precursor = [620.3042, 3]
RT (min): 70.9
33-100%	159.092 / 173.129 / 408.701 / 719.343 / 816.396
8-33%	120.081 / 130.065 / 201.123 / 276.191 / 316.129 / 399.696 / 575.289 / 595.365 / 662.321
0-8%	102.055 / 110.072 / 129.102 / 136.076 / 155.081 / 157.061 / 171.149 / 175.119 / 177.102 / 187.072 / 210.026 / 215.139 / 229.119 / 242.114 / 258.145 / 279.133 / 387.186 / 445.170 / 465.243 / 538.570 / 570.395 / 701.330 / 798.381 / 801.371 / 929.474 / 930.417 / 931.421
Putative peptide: SLGEVEWELPGSGSQQR (99%)
Elemental formula: C79H123N23O29
Bonds covered: 10 of 16
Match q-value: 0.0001
Taxon: Mus musculus
Stretches of unproven order: S1-L2, V5-W7, G13-Q16
Ions assigned: imm E = 102.055 | internal PG = 155.081 | imm W = 159.092 | a2+ = 173.129 | y1+ = 175.119 | internal GE = 187.072 | b2+ = 201.123 | internal EV = 229.119 | internal PGS = 242.114 | b3+ = 258.145 | internal EW = 316.129 | b4+ = 387.186 | y8-H2O++ = 399.696 | y8++ = 408.701 | internal EWE = 445.170 | y9++ = 465.243 | y5+ = 575.289 | y6+ = 662.321 | y7-H2O+ = 701.330 | y7+ = 719.343 | y8-H2O+ = 798.381 | b7+ = 801.371 | y8+ = 816.396 | y9+ = 929.474 | b8+ = 930.417 | b8+ iso1 = 931.421

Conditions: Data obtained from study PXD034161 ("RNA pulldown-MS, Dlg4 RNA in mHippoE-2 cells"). Source organism: Mus musculus. Experimental condition: strain: mHippoE-2; material: hippocampal cell line lysate; extract: RNA pulldown, streptavidin-agarose, biotin elution. The proteins had been digested by trypsin. The measurements were made on Q Exactive HF.